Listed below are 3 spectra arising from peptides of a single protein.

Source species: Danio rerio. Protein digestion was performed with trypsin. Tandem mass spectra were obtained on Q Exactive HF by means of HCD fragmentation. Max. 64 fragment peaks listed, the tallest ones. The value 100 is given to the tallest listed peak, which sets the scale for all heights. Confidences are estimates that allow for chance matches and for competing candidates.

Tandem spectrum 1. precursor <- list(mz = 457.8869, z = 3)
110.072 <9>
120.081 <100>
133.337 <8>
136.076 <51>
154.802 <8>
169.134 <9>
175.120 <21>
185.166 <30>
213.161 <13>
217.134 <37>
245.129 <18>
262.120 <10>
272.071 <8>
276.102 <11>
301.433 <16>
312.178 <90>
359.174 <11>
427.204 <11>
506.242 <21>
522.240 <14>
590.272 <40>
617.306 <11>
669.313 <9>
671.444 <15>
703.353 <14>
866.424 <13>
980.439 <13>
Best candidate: FPFNYIYDHR (very strong, 99%)
Fragment assignments:
* 110.072 = imm. H
* 120.081 = imm. F
* 136.076 = imm. Y
* 175.120 = y1
* 217.134 = a2
* 245.129 = b2
* 262.120 = int(FN)
* 312.178 = y2
* 359.174 = int(PFN)
* 427.204 = y3
* 506.242 = b4
* 522.240 = int(PFNY)
* 590.272 = y4
* 669.313 = b5
* 703.353 = y5
* 866.424 = y6

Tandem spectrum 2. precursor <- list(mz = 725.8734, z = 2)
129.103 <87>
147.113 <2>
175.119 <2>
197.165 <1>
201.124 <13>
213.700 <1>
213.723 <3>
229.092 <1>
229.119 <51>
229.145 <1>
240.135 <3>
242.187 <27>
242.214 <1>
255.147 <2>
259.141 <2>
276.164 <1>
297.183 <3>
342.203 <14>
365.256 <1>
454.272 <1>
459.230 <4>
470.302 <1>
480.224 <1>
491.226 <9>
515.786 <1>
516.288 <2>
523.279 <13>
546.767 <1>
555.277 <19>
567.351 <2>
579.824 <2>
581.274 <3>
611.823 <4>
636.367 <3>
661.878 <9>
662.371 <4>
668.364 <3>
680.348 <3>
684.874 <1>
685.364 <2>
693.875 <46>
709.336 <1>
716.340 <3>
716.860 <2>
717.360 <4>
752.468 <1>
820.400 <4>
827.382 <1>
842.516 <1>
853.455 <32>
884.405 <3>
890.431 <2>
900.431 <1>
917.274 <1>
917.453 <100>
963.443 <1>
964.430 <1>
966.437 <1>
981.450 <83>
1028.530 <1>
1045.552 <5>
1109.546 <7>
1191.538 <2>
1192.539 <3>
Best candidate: DLLKPGM[+15.9949]VTGM[+15.9949]TR (very strong, 99%)
Fragment assignments:
* 175.119 = y1
* 201.124 = a2
* 229.119 = b2
* 242.187 = int(LK)
* 259.141 = y2-17
* 276.164 = y2
* 342.203 = b3
* 459.230 = y9-64^2
* 470.302 = b4
* 480.224 = y4
* 491.226 = y9^2
* 523.279 = y10-64^2
* 546.767 = y10-17^2
* 555.277 = y10^2
* 567.351 = b5
* 579.824 = y11-64^2
* 581.274 = y5
* 611.823 = y11^2
* 636.367 = y12-64^2
* 668.364 = y12^2
* 680.348 = y6
* 693.875 = p-64^2
* 716.860 = p-18^2
* 717.360 = p-17^2
* 820.400 = y8-64
* 827.382 = y7
* 853.455 = b8-17
* 884.405 = y8
* 917.453 = y9-64
* 963.443 = y9-18
* 964.430 = y9-17
* 981.450 = y9
* 1028.530 = b10
* 1045.552 = y10-64
* 1109.546 = y10

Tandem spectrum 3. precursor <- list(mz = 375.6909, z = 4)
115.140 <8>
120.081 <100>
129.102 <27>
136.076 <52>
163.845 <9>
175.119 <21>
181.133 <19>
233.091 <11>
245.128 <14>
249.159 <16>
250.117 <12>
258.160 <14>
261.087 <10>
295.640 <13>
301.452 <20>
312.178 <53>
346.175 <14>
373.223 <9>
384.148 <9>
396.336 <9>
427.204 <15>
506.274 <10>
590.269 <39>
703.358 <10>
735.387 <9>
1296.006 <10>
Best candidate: KFPFNYIYDHR (very strong, 99%)
Fragment assignments:
* 120.081 = imm. F
* 136.076 = imm. Y
* 175.119 = y1
* 245.128 = int(FP)
* 258.160 = b2-18
* 295.640 = y4^2
* 312.178 = y2
* 373.223 = b3
* 427.204 = y3
* 590.269 = y4
* 703.358 = y5

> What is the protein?
Leukocyte elastase inhibitor isoform X1 (serpinb1, A0AC58I2K6).

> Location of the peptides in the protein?
DLLKPGMVTGMTR (146-158), KFPFNYIYDHR (203-213), FPFNYIYDHR (204-213).

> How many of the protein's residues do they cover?
Out of 380 residues, 24; that is 6%.